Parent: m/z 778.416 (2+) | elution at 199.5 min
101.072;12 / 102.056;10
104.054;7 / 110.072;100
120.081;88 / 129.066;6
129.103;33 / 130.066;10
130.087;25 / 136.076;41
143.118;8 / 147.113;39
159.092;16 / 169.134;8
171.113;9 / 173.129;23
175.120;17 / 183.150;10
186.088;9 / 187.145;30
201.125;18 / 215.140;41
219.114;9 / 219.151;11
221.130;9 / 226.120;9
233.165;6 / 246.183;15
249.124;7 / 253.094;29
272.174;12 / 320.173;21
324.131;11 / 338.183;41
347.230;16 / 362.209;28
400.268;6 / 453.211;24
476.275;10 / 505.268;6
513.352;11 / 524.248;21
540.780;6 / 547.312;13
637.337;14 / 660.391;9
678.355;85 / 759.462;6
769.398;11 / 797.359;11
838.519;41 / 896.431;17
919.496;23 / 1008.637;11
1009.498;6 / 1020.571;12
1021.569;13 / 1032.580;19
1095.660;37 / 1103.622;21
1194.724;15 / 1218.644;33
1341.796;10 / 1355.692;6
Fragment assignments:
| m/z | ion |
|---|---|
| 147.113 | y1+ |
| 246.183 | y2+ |
| 347.230 | y3+ |
| 476.275 | y4+ |
| 547.312 | y5+ |
| 660.391 | y6+ |
| 759.462 | y7+ |
| 919.496 | y8+ |
| 1032.580 | y9+ |
| 1103.622 | y10+ |
| 1218.644 | y11+ |
| 1355.692 | y12+ |
| 678.355 | y12++ |
| 201.125 | b2+ |
| 338.183 | b3+ |
| 453.211 | b4+ |
| 524.248 | b5+ |
| 637.337 | b6+ |
| 797.359 | b7+ |
| 896.431 | b8+ |
| 505.268 | b9++ |
| 540.780 | b10++ |
| 129.103 | y1-H2O+ |
| 130.087 | y1-NH3+ |
| 320.173 | b3-H2O+ |
| 173.129 | a2+ |
| 769.398 | p-H2O++ |
| 253.094 | internal-HD |
| 324.131 | internal-HDA |
| 110.072 | H immonium |
Possible peptides:
1. SLHDALC[+57.0215]VLAQ[+0.9840]TVK	0.99
Mods: carbamidomethylation on C7 and deamidation on Q11 | Elemental formula: C67H114N18O22S | Theoretical neutral mass: 1554.8076 Da | Cleavages seen: 12 of 13 | Neutral mass: 1554.817 Da
Likely co-fragmented peptide: TLFVSGLPLDIKPR (2+, m/z 778.47): y1+ 175.120, b2+ 215.140, y2+ 272.174, b3+ 362.209, y3+ 400.268, y4+ 513.352, y7+ 838.519, y10+ 1095.660, y11+ 1194.724, y12+ 1341.796

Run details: The material is from Homo sapiens. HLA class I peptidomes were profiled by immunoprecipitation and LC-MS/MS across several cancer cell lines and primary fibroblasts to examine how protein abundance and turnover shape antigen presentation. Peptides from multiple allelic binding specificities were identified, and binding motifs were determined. The sample: material: cells; extract: HLA class I bound peptides (immunoprecipitation); fraction: SCX fraction 3. How were the ions fragmented? By HCD.